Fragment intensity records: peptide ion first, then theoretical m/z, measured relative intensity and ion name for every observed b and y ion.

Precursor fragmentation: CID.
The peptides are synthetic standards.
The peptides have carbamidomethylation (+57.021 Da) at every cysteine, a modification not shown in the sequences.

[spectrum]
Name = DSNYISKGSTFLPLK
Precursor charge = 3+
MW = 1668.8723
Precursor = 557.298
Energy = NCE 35
m/z (Th) | height | label
----- | ----- | -----
179.128 | 1 | y3^2
203.066 | 4 | b2
260.197 | 2 | y2
309.205 | 3 | y5^2
317.109 | 4 | b3
357.250 | 12 | y3
359.729 | 9 | y6^2
403.245 | 6 | y7^2
404.695 | 4 | b7^2
431.755 | 3 | y8^2
433.206 | 3 | b8^2
470.334 | 15 | y4
476.722 | 9 | b9^2
480.173 | 21 | b4
495.803 | 8 | y9^2
527.246 | 12 | b10^2
539.319 | 100 | y10^2
593.257 | 8 | b5
595.861 | 87 | y11^2
600.780 | 3 | b11^2
617.402 | 19 | y5
657.322 | 11 | b12^2
677.392 | 40 | y12^2
680.289 | 3 | b6
718.450 | 13 | y6
734.414 | 44 | y13^2
762.391 | 4 | b14^2
805.482 | 3 | y7
808.384 | 2 | b7
862.503 | 5 | y8
865.405 | 3 | b8
952.437 | 3 | b9
1053.485 | 1 | b10
1077.630 | 1 | y10
1200.553 | 1 | b11

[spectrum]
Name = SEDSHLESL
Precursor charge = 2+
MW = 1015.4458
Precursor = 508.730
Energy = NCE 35
m/z (Th) | height | label
----- | ----- | -----
217.082 | 22 | b2
219.134 | 49 | y2
332.109 | 4 | b3
335.146 | 1 | b6^2
343.179 | 1 | y6^2
348.177 | 3 | y3
399.667 | 4 | b7^2
419.141 | 1 | b4
443.183 | 26 | b8^2
461.261 | 3 | y4
465.214 | 2 | y8^2
556.200 | 7 | b5
598.320 | 2 | y5
669.284 | 14 | b6
685.352 | 6 | y6
798.326 | 100 | b7
800.378 | 52 | y7
885.358 | 43 | b8
929.421 | 1 | y8

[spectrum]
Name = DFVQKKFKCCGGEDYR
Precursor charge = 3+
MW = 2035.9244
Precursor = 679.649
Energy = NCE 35
m/z (Th) | height | label
----- | ----- | -----
227.108 | 1 | y3^2
263.103 | 5 | b2
320.140 | 1 | y5^2
338.182 | 39 | y2
348.651 | 1 | y6^2
362.171 | 2 | b3
428.666 | 1 | y7^2
447.248 | 1 | b7^2
453.209 | 4 | y3
490.230 | 2 | b4
511.295 | 4 | b8^2
582.252 | 3 | y4
591.310 | 5 | b9^2
618.325 | 3 | b5
639.273 | 7 | y5
646.263 | 6 | y10^2
671.326 | 26 | b10^2
696.295 | 4 | y6
699.836 | 2 | b11^2
710.311 | 10 | y11^2
728.347 | 3 | b12^2
746.420 | 3 | b6
774.358 | 11 | y12^2
792.869 | 13 | b13^2
838.388 | 8 | y13^2
850.382 | 100 | b14^2
856.325 | 4 | y7
887.922 | 5 | y14^2
893.488 | 3 | b7
931.914 | 3 | b15^2
961.456 | 1 | y15^2
1016.356 | 5 | y8
1021.583 | 2 | b8
1144.451 | 1 | y9
1181.614 | 1 | b9
1291.519 | 1 | y10
1419.614 | 1 | y11

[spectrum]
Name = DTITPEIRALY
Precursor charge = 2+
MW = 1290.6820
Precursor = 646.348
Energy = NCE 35
m/z (Th) | height | label
----- | ----- | -----
182.081 | 1 | y1
217.082 | 3 | b2
295.165 | 2 | y2
318.197 | 1 | y5^2
330.166 | 7 | b3
366.202 | 1 | y3
431.214 | 62 | b4
431.245 | 62 | y7^2
463.751 | 1 | b8^2
481.769 | 11 | y8^2
499.269 | 11 | b9^2
522.303 | 11 | y4
528.266 | 1 | b5
538.311 | 11 | y9^2
555.811 | 45 | b10^2
588.835 | 1 | y10^2
635.388 | 3 | y5
657.309 | 1 | b6
764.430 | 1 | y6
770.393 | 6 | b7
861.483 | 100 | y7
926.494 | 3 | b8
962.531 | 29 | y8
997.531 | 9 | b9
1075.615 | 2 | y9
1110.615 | 14 | b10

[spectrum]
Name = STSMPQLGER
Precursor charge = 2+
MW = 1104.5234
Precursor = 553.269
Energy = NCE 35
m/z (Th) | height | label
----- | ----- | -----
175.119 | 2 | y1
189.087 | 4 | b2
276.119 | 6 | b3
304.162 | 2 | y2
350.193 | 15 | y6^2
361.183 | 13 | y3
407.159 | 11 | b4
415.713 | 4 | y7^2
459.229 | 11 | y8^2
474.267 | 4 | y4
504.212 | 1 | b5
509.753 | 2 | y9^2
602.326 | 3 | y5
632.271 | 2 | b6
699.378 | 100 | y6
745.355 | 4 | b7
802.376 | 1 | b8
830.419 | 8 | y7
917.451 | 25 | y8
931.419 | 3 | b9

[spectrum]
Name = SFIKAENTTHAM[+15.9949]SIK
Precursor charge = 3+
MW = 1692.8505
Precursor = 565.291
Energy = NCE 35
m/z (Th) | height | label
----- | ----- | -----
235.108 | 22 | b2
238.647 | 1 | b4^2
247.636 | 2 | y4^2
260.197 | 4 | y2
274.166 | 4 | b5^2
283.154 | 3 | y5^2
338.687 | 3 | b6^2
347.229 | 5 | y3
348.192 | 10 | b3
351.684 | 20 | y6^2
402.208 | 10 | y7^2
452.731 | 7 | y8^2
476.287 | 6 | b4
494.264 | 13 | y4
496.756 | 6 | b9^2
509.753 | 19 | y9^2
547.324 | 100 | b5
574.274 | 7 | y10^2
600.804 | 13 | b11^2
609.793 | 56 | y11^2
673.840 | 42 | y12^2
674.322 | 39 | b12^2
676.366 | 16 | b6
702.360 | 38 | y6
717.838 | 24 | b13^2
730.382 | 67 | y13^2
774.380 | 14 | b14^2
790.409 | 27 | b7
803.408 | 12 | y7
891.457 | 8 | b8
904.456 | 2 | y8
992.505 | 5 | b9
1018.499 | 1 | y9
1129.564 | 1 | b10
1218.578 | 1 | y11

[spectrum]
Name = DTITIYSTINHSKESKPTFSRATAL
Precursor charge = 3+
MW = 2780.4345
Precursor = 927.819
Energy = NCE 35
m/z (Th) | height | label
----- | ----- | -----
266.166 | 1 | y5^2
304.187 | 1 | y3
330.166 | 2 | b3
375.224 | 1 | y4
383.216 | 2 | y7^2
431.214 | 5 | b4
482.267 | 4 | y9^2
531.325 | 4 | y5
544.298 | 2 | b5
546.314 | 5 | y10^2
589.830 | 4 | y11^2
618.357 | 4 | y6
630.317 | 2 | b11^2
654.351 | 2 | y12^2
707.361 | 3 | b6
718.399 | 3 | y13^2
761.915 | 8 | y14^2
765.425 | 5 | y7
794.393 | 5 | b7
802.402 | 9 | b14^2
830.444 | 16 | y15^2
845.918 | 7 | b15^2
866.473 | 6 | y8
887.466 | 20 | y16^2
895.441 | 32 | b8
909.965 | 75 | b16^2
944.008 | 9 | y17^2
963.526 | 69 | y9
994.532 | 23 | y18^2
1008.525 | 2 | b9
1009.015 | 2 | b18^2
1038.048 | 49 | y19^2
1082.550 | 2 | b19^2
1091.621 | 4 | y10
1119.579 | 100 | y20^2
1122.568 | 4 | b10
1176.121 | 24 | y21^2
1178.653 | 8 | y11
1226.645 | 41 | y22^2
1239.635 | 4 | b22^2
1259.627 | 3 | b11
1283.187 | 7 | y23^2
1290.159 | 2 | b23^2
1325.677 | 3 | b24^2
1333.711 | 2 | y24^2
1346.659 | 1 | b12
1435.790 | 1 | y13
1474.754 | 3 | b13
1522.822 | 1 | y14
1603.796 | 1 | b14
1659.881 | 1 | y15
1690.828 | 1 | b15
1773.924 | 1 | y16